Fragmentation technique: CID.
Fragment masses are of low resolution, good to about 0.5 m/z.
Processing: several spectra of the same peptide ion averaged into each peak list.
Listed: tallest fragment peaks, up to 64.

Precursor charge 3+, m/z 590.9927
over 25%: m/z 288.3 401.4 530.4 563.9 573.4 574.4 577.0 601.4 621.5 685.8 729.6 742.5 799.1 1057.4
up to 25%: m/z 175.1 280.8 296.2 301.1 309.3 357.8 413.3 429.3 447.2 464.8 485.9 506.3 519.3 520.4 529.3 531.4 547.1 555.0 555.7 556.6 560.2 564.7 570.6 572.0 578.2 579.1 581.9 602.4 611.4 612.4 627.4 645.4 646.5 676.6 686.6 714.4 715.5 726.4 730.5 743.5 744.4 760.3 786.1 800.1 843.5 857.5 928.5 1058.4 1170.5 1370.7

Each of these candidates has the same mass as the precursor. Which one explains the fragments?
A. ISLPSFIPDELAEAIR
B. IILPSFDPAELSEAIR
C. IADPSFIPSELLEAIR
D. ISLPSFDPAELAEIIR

Candidate D. Totals of matched b and y ions: 7 for A, 3 for B, 12 for C and 20 for D.

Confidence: very strong, 99%
Interpreted peaks: 175.1 (y1); 288.3 (y2); 401.4 (y3); 530.4 (y4); 601.4 (y5); 714.4 (y6); 357.8 (y6++); 843.5 (y7); 506.3 (y9++); 563.9 (y10++); 729.6 (y13++); 786.1 (y14++); 645.4 (b6); 760.3 (b7); 857.5 (b8); 429.3 (b8++); 928.5 (b9); 464.8 (b9++); 1057.4 (b10); 529.3 (b10++); 1170.5 (b11); 621.5 (b12++); 1370.7 (b13); 685.8 (b13++); 742.5 (b14++); 799.1 (b15++); 413.3 (y7-H2O++); 555.0 (y10-H2O++); 296.2 (b3-H2O); 627.4 (b6-H2O); 520.4 (b10-H2O++); 577.0 (b11-H2O++); 612.4 (b12-H2O++); 531.4 (y4 isotope); 602.4 (y5 isotope); 646.5 (b6 isotope); 715.5 (y6 isotope); 1058.4 (b10 isotope)